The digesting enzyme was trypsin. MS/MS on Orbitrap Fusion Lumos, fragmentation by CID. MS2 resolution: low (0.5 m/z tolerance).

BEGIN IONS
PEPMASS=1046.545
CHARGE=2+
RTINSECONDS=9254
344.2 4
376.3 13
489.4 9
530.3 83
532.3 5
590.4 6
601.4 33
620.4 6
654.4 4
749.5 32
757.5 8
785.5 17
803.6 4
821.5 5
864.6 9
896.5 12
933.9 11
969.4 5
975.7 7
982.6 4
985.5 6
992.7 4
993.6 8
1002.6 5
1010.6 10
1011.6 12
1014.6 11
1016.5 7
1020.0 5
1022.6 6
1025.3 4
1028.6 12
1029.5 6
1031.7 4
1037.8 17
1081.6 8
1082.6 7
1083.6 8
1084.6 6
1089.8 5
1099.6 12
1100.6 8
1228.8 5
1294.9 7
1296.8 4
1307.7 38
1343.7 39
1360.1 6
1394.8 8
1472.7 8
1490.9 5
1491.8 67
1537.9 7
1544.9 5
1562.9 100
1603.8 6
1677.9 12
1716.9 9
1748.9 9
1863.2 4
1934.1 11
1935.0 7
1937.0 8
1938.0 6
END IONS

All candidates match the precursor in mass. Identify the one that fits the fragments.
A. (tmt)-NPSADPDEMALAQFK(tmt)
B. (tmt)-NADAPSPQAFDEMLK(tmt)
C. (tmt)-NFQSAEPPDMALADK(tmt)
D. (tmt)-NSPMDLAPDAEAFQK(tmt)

Option B, (tmt)-NADAPSPQAFDEMLK(tmt). Counting the matched b and y ions gives 5 for A, 24 for B, 7 for C and 5 for D.

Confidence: 99%
Assigned peaks:
344.2,b1
376.3,y1
489.4,y2
530.3,b3
601.4,b4
620.4,y3
654.4,y9^2
749.5,y4
757.5,a6
785.5,b6
864.6,y5
982.6,a8
992.7,b8-18
993.6,y6-18 or b8-17
1010.6,b8
1011.6,y6
1037.8,parent-18^2
1081.6,b9
1228.8,b10
1307.7,y9
1343.7,b11
1394.8,y10
1472.7,b12
1491.8,y11
1544.9,y12-18
1562.9,y12
1603.8,b13
1677.9,y13
1716.9,b14
1748.9,y14